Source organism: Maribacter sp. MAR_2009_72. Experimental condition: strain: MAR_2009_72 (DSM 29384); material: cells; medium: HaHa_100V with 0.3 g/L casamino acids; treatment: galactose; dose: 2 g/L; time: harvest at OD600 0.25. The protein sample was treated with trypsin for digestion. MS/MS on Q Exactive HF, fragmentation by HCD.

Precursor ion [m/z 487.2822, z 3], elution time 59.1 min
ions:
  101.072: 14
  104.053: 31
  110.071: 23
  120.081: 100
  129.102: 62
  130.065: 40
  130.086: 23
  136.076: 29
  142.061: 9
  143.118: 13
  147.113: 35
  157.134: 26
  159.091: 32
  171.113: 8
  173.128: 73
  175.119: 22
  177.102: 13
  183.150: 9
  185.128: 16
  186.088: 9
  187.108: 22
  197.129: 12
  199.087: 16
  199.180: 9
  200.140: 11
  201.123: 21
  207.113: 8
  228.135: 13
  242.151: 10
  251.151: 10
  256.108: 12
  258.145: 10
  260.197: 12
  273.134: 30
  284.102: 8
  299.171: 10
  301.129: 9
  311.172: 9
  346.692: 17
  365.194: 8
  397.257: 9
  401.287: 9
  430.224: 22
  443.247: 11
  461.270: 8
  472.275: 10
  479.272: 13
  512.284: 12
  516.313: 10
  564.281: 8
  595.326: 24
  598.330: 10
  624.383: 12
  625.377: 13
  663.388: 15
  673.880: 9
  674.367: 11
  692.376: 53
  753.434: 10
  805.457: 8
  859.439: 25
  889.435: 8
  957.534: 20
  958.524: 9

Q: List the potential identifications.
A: LANLDKLPPFGFK
Match confidence: 0.99
Next best: none

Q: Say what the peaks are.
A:
* 120.081 = immonium F
* 129.102 = y1-H2O
* 692.376 = y6
* 147.113 = y1
* 157.134 = a2
* 595.326 = y5
* 130.086 = y1-NH3
* 346.692 = y6++
* 185.128 = b2
* 299.171 = b3
* 673.880 = y12++
* 805.457 = y7